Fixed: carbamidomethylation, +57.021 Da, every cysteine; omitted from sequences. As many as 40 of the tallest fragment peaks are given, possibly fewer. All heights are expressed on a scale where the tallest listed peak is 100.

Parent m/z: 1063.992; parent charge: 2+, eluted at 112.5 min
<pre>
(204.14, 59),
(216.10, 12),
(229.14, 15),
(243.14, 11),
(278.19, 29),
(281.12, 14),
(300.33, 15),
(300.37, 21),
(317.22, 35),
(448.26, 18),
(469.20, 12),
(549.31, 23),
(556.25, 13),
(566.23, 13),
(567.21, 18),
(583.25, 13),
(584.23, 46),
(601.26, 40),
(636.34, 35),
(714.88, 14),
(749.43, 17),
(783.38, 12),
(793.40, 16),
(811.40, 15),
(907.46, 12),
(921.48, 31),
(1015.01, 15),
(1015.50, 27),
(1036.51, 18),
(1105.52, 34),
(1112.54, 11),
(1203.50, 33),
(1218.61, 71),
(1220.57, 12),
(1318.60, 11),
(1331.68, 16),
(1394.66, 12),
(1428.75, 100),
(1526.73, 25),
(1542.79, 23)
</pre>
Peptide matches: {"VGDSQNPLLS[+79.9663]DGDLSTMIGK": "confident"}
PTMs: phosphorylation on S10
Chemical formula: C85H144N23O36PS
Share of listed intensity explained: 74%
Bond coverage: 11 of 19
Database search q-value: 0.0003
Protein's organism: Homo sapiens
Neutral mass: 2125.969 Da
Stretches of unproven order: V1-N6, P7-L8, G12-D13, G19-K20
Marked peaks:
204.14 → y2
317.22 → y3
448.26 → y4
549.31 → y5
636.34 → y6
749.43 → y7
921.48 → y9
1036.51 → y10
1203.50 → y11
1526.73 → y14
601.26 → b6
811.40 → b8
1105.52 → y11-H3PO4
1218.61 → y12-H3PO4
1331.68 → y13-H3PO4
1428.75 → y14-H3PO4
714.88 → y14-H3PO4++
1542.79 → y15-H3PO4
469.20 → b5-H2O
583.25 → b6-H2O
584.23 → b6-NH3
907.46 → b9-NH3
1015.01 → prec-H3PO4++
216.10 → SQ internal

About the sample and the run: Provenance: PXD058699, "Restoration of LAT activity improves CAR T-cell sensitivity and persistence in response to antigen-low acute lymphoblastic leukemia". The specimen is from Homo sapiens. Digestion: trypsin. Note that the data were acquired on Q Exactive HF-X with HCD fragmentation.